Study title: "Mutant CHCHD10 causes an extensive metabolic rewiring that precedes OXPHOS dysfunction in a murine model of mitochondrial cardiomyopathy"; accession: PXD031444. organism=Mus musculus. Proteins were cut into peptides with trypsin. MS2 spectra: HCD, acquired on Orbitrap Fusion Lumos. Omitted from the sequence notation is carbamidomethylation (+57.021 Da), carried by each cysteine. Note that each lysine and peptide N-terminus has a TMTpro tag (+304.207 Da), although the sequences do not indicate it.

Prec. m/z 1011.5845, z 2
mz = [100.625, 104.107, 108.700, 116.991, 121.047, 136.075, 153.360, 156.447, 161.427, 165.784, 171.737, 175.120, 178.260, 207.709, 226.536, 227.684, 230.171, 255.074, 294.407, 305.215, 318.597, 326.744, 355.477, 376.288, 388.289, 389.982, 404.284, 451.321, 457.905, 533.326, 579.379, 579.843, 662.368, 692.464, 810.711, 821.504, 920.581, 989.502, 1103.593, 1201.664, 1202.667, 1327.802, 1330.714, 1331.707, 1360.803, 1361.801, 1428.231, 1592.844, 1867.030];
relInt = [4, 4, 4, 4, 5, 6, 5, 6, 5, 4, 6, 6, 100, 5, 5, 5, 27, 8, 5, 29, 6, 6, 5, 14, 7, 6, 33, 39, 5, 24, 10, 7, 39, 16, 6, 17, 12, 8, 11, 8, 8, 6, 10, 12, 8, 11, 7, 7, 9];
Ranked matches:
  VEEPETLVELQK: 0.99
Mods: only the fixed ones | Formula: C78[13C]14H154N16[15N]4O29 | Mass error: +0.1 ppm | Intensity explained: 50% | Bonds covered: 9 of 11 | Protein match: ATP synthase mitochondrial F1 complex assembly factor 2 (Atpaf2, Q91YY4) | Location: 144-155 | Taxon: Mus musculus | Observed mass: 2021.154 Da | Order taken from the database: P4-T6
Labelled peaks: {"451.32": "y1", "662.37": "b3", "404.28": "b1", "305.22": "cleaved tag", "533.33": "b2", "821.50": "y4", "692.46": "y3", "376.29": "a1", "920.58": "y5", "1331.71": "b9 iso1", "1361.80": "y9 iso1", "1330.71": "b9", "579.38": "y2", "1202.67": "b8 iso1", "1201.66": "b8", "1360.80": "y9", "989.50": "b6"}